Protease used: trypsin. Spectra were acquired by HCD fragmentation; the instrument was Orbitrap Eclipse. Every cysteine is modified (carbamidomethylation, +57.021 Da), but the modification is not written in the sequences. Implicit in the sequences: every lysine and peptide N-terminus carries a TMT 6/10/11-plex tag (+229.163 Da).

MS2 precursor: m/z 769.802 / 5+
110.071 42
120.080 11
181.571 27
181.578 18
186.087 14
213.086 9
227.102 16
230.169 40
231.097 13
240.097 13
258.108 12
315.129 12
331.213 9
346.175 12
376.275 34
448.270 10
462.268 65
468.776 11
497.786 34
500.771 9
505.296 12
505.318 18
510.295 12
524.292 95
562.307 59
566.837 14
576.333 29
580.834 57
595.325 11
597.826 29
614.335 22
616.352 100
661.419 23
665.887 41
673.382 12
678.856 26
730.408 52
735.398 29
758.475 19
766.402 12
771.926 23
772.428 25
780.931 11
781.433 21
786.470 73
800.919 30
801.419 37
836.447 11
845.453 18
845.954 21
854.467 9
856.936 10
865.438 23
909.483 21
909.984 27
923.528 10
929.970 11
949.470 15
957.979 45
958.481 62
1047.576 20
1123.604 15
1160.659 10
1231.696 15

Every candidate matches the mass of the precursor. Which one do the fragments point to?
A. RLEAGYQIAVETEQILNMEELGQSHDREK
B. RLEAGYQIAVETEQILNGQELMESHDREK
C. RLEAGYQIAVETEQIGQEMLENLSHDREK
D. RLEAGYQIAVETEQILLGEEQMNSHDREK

C: RLEAGYQIAVETEQIGQEMLENLSHDREK. b and y ions with a match: 17 for A, 17 for B, 22 for C and 17 for D.

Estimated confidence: very high
Peak annotations:
imm(H): 110.071
int GQ: 186.087
int ET-H2O: 213.086
tag ion: 230.169
int ET: 231.097
int EQ-H2O: 240.097
int EQ: 258.108
int GQE: 315.129
y3++: 331.213
y1: 376.275
y6++: 500.771
y2: 505.318
b7++: 524.292
b8++: 580.834
y8++: 614.335
b9++: 616.352
y3: 661.419
b10++: 665.887
y9++: 678.856
b11++: 730.408
y10++: 735.398
precursor-NH3^5: 766.402
b12-H2O++: 771.926
b12-H2O++ iso1: 772.428
b12++: 780.931
b12++ iso1: 781.433
y11++: 800.919
y11++ iso1: 801.419
b13-H2O++: 836.447
b13++: 845.453
b13++ iso1: 845.954
y12++: 865.438
b14++: 909.483
b14++ iso1: 909.984
y14-NH3++: 949.470
y14++: 957.979
y14++ iso1: 958.481
b7: 1047.576
b8: 1160.659
b9: 1231.696